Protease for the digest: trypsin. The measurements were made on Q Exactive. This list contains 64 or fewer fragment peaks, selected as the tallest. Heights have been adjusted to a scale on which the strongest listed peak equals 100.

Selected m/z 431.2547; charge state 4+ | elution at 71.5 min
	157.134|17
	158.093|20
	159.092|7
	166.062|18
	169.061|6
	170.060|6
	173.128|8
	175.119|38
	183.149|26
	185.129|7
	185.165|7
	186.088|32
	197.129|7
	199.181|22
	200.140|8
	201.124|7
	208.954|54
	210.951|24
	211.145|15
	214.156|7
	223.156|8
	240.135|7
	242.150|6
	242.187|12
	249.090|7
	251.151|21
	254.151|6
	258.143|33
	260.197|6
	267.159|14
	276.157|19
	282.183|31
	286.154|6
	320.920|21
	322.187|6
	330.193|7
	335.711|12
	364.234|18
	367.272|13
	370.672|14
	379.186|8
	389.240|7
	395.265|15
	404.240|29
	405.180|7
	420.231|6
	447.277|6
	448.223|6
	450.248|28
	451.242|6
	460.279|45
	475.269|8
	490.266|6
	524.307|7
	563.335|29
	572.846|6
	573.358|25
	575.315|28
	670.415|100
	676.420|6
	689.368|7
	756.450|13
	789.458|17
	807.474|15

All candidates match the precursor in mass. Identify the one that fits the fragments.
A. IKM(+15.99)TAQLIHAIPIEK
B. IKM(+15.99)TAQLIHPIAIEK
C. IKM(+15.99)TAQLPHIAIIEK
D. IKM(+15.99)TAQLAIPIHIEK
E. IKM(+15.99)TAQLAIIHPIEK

B; IKM(+15.99)TAQLIHPIAIEK. A count of matched b and y ions gives 9 for A, 11 for B, 8 for C, 5 for D and 5 for E.

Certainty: almost certain
What each peak is: y6 (670.415), y4 (460.279), y2-H2O (258.143), internal PIA (282.183), y7 2+ (404.240), y5 (573.358), y2 (276.157), internal LIH (364.234), y7-H2O (789.458), y7 (807.474), internal PIAI (395.265), b2 (242.187), y6 2+ (335.711), y3 (389.240), b6 (689.368), internal PIAIE (524.307), internal KM(+15.99)TA (448.223), b4 (490.266), y10-NH3 2+ (572.846)